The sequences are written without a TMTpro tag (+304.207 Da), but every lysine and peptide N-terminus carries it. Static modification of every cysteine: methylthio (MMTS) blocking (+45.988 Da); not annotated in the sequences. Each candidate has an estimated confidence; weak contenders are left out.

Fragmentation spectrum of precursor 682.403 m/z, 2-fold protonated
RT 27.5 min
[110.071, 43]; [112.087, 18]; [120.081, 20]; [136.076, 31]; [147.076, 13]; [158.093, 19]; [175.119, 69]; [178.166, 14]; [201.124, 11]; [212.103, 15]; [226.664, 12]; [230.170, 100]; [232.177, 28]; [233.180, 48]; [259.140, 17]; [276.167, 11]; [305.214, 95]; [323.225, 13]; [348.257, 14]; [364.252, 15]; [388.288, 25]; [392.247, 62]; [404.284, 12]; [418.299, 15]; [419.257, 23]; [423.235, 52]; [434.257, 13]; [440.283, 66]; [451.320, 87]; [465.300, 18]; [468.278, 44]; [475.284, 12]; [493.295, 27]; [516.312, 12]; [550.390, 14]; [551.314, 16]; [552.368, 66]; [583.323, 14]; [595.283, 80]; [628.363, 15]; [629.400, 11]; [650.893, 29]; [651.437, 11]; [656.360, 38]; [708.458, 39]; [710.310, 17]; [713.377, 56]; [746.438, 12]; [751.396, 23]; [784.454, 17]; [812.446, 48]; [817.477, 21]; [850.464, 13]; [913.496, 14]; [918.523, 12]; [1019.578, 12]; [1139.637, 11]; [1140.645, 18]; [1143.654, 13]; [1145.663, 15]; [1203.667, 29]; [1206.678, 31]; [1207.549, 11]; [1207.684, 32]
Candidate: STYGVTK
Posterior probability: 0.99
Lower-ranked matches: none
Calculated monoisotopic mass: 1362.8004 Da | Cleavages seen: 6 of 6 | Protein's organism: Homo sapiens | Precursor neutral mass: 1362.791 Da | Order taken from the database: none
Fragment assignments: 136.076 imm(Y); 305.214 intact tag; 364.252 a(1); 392.247 b(1); 451.320 y(1); 465.300 a(2); 475.284 b(2)-H2O; 493.295 b(2); 552.368 y(2); 628.363 a(3); 651.437 y(3); 656.360 b(3); 708.458 y(4); 713.377 b(4); 784.454 a(5); 812.446 b(5); 913.496 b(6)

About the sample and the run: Source organism: Homo sapiens. The proteins underwent trypsin digestion. Precursors were fragmented using HCD; instrument: Orbitrap Exploris 480.